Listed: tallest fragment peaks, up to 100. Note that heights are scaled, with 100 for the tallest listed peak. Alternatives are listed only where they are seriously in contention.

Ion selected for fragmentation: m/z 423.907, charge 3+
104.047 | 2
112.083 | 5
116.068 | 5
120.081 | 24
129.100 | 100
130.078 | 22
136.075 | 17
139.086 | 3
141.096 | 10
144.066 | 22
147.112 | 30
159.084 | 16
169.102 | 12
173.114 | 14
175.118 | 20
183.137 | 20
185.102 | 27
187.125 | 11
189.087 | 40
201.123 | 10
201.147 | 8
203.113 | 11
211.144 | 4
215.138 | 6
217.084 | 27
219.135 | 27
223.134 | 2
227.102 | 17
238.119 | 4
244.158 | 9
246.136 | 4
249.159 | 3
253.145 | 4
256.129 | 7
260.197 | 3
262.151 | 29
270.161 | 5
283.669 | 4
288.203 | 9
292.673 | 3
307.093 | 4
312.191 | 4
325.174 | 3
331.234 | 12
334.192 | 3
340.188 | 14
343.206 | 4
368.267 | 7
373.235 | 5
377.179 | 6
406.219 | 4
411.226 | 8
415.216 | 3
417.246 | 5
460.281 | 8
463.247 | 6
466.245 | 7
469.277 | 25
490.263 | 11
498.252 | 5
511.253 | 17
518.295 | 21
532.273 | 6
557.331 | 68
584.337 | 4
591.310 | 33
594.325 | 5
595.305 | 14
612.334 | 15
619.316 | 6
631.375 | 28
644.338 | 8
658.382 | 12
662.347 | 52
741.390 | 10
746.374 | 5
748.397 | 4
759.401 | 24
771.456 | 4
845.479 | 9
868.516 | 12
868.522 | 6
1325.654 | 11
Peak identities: 147.112: y1, 331.234: y3, 460.281: y4, 557.331: y5, 658.382: y6, 771.456: y7, 868.516: y8, 217.084: b2, 612.334: b6, 201.123: y2-NH3, 270.161: y5-H2O 2+, 594.325: b6-H2O, 595.305: b6-NH3, 189.087: a2, 312.191: int PIT, 340.188: int PEL, 411.226: int PELA
Candidate peptides:
- DTGKPITPELAK (99%)
Theoretical neutral mass: 1268.6976 Da; Share of listed intensity explained: 26%; Bond coverage: 8 of 11; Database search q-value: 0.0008

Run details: For digestion, trypsin was used.